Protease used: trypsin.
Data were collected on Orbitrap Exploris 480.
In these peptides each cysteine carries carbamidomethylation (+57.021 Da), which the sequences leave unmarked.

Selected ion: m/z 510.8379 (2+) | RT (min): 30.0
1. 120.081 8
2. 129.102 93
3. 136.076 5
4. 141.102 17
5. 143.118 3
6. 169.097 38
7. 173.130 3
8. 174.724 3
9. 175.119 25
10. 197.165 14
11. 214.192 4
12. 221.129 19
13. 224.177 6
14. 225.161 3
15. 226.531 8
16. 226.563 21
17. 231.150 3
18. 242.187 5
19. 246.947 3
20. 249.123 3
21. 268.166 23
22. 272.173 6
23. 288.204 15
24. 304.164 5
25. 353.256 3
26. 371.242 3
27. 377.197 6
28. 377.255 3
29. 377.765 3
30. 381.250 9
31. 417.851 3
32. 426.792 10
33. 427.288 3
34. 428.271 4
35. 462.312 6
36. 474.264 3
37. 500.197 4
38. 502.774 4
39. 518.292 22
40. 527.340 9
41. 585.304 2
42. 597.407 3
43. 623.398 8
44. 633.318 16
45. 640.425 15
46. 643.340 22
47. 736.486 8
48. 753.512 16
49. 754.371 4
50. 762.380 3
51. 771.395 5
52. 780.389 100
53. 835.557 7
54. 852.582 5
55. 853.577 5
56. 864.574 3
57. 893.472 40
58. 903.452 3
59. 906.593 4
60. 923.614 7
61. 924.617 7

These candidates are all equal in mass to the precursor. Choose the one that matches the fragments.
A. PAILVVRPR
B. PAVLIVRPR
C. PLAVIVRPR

Candidate B, PAVLIVRPR. Matched b and y ions by option: 9 for A, 14 for B and 8 for C.

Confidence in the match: secure
Assigned peaks: 175.119 = y1 | 272.173 = y2 | 428.271 = y3 | 527.340 = y4 | 640.425 = y5 | 753.512 = y6 | 377.255 = y6++ | 852.582 = y7 | 426.792 = y7++ | 923.614 = y8 | 462.312 = y8++ | 169.097 = b2 | 268.166 = b3 | 381.250 = b4 | 623.398 = y5-NH3 | 736.486 = y6-NH3 | 835.557 = y7-NH3 | 906.593 = y8-NH3 | 141.102 = a2 | 353.256 = a4 | 924.617 = y8 isotope